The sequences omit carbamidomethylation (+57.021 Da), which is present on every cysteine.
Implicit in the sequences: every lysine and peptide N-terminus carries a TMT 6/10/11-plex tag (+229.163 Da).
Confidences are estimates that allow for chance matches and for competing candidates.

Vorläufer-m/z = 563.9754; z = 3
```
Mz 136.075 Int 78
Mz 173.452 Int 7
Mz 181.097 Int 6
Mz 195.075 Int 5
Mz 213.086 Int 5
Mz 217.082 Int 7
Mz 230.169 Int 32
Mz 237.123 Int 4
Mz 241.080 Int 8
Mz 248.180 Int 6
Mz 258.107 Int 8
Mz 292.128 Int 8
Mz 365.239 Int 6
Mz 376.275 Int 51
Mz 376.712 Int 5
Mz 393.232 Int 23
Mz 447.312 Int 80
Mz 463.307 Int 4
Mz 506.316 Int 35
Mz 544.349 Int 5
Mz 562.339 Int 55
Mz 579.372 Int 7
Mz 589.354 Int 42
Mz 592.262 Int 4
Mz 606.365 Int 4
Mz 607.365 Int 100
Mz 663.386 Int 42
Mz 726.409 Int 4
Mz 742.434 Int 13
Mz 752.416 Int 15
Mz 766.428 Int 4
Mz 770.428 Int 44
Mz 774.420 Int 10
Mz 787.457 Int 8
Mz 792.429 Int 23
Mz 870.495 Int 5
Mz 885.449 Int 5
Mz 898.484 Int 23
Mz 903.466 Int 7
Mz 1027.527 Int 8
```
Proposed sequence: YLTYQETDAK
Conf.: high
Chemical formula: C71[13C]8H122N14[15N]2O24
Bonds covered: 9 of 9
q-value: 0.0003
Measured neutral mass: 1688.904 Da
Order not shown by the fragments: none
Assignments: b3 607.365, y2 447.312, Y immonium 136.075, y3 562.339, y1 376.275, b4 770.428, y4 663.386, b3-H2O 589.354, b2 506.316, intact tag 230.169, b5 898.484, b1 393.232, y5 792.429, b4-H2O 752.416, a4 742.434, y5-H2O 774.420, b6 1027.527, int YQ 292.128, int QE 258.107, int TD 217.082, a3 579.372, y6-NH3 903.466, a1 365.239, a5 870.495

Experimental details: The sample is from Arabidopsis thaliana. Sample conditions: material: seedling. Enzyme used for proteolysis: trypsin. Note that the data were acquired on Q Exactive with HCD fragmentation.